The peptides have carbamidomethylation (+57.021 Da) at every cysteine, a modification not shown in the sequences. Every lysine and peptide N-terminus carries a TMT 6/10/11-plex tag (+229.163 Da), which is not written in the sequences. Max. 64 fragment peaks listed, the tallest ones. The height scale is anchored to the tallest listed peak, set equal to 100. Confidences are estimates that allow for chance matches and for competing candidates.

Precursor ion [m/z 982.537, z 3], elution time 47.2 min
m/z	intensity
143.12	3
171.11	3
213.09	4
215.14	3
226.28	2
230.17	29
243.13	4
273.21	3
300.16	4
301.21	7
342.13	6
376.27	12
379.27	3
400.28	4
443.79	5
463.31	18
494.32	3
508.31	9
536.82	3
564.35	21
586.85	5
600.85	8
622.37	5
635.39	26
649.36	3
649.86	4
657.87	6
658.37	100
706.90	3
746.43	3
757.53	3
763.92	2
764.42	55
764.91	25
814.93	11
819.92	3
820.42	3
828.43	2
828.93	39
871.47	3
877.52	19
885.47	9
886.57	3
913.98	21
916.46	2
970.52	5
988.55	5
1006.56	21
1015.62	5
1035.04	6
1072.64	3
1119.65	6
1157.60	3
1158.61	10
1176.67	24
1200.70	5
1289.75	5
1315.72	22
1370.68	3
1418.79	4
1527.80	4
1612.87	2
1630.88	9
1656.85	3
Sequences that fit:
* AVKEEGQDPDEIGIELEATSK	almost certain
Share of listed intensity explained: 79%
Cleavages seen: 19 of 20
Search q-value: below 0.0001
From protein: Scaffold attachment factor B2 (SAFB2, Q14151)
Location: 63-83
Order taken from the database: L16-E17
Peak labels: 376.27 [y1] | 463.31 [y2] | 564.35 [y3] | 635.39 [y4] | 877.52 [y6] | 1006.56 [y7] | 1119.65 [y8] | 1176.67 [y9] | 1289.75 [y10] | 1418.79 [y11] | 1630.88 [y13] | 301.21 [b1] | 400.28 [b2] | 757.53 [b3] | 379.27 [b3^2] | 886.57 [b4] | 443.79 [b4^2] | 1015.62 [b5] | 508.31 [b5^2] | 1072.64 [b6] | 536.82 [b6^2] | 1200.70 [b7] | 600.85 [b7^2] | 1315.72 [b8] | 658.37 [b8^2] | 706.90 [b9^2] | 1527.80 [b10] | 1656.85 [b11] | 828.93 [b11^2] | 885.47 [b12^2] | 913.98 [b13^2] | 970.52 [b14^2] | 1035.04 [b15^2] | 746.43 [y5-H2O] | 988.55 [y7-H2O] | 1612.87 [y13-H2O] | 649.36 [b8-H2O^2] | 649.86 [b8-NH3^2] | 819.92 [b11-H2O^2] | 820.42 [b11-NH3^2] | 273.21 [a1] | 143.12 [internal-IG-CO] | 171.11 [internal-IG] | 213.09 [internal-DP] | 215.14 [internal-EI-CO] | 243.13 [internal-EI] | 300.16 [internal-EIG] | 342.13 [internal-PDE] | 230.17 [whole tag]

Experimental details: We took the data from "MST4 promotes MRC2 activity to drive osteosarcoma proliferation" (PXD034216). organism=Homo sapiens. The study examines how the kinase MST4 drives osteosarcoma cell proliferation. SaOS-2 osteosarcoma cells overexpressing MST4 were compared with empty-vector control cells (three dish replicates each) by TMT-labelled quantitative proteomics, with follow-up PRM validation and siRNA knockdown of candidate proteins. The sample: strain: SaOS-2; material: osteosarcoma cells; tmt mix: MST4 overexpression and empty vector control, three replicates each. Digestion of the proteins employed trypsin. MS2 spectra: HCD, acquired on Orbitrap Fusion.